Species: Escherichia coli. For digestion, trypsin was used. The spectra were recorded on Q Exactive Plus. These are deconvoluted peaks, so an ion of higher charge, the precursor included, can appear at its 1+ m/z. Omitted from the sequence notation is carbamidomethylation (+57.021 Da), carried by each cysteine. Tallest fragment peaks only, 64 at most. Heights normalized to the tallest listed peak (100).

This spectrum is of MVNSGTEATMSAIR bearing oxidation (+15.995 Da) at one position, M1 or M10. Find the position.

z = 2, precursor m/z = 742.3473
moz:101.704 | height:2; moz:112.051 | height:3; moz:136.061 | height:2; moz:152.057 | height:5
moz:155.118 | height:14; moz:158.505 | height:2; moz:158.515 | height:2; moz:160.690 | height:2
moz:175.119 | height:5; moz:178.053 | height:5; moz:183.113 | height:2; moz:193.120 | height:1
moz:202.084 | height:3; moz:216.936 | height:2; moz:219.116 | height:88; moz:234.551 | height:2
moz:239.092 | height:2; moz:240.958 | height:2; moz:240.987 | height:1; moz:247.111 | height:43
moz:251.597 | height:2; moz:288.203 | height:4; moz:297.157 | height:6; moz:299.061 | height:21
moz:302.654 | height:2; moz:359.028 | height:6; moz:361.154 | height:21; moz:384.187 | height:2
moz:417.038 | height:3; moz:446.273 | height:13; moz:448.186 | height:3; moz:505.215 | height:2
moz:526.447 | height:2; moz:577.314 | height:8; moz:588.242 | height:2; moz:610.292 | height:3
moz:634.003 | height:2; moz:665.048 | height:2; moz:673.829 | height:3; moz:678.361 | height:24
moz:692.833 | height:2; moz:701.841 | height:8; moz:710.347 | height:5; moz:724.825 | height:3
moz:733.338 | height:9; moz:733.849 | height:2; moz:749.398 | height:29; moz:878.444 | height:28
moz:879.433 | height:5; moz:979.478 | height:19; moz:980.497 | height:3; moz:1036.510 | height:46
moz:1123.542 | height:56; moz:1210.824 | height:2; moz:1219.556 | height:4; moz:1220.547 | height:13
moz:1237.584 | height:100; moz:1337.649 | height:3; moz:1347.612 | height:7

Assigned site M1: M(+15.99)VNSGTEATMSAIR. ion(s): y(10) at 1036.510, y(11) at 1123.542 and y(12) at 1237.584 | fits: M1 | does not fit: M10.

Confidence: 99%
Annotated peaks: 1237.58 is y(12); 219.12 is a(2); 1123.54 is y(11); 1036.51 is y(10); 247.11 is b(2); 749.40 is y(7); 878.44 is y(8); 678.36 is y(6); 361.15 is b(3); 1220.55 is y(12)-NH3; 446.27 is y(4); 733.34 is p-H2O(2+); 577.31 is y(5); 297.16 is b(3)-CH4SO; 175.12 is y(1); 710.35 is p-CH4SO(2+); 288.20 is y(2); 202.08 is int NS; 610.29 is y(12)-H2O(2+); 448.19 is b(4); 183.11 is b(2)-CH4SO; 588.24 is b(6)-H2O; 384.19 is b(4)-CH4SO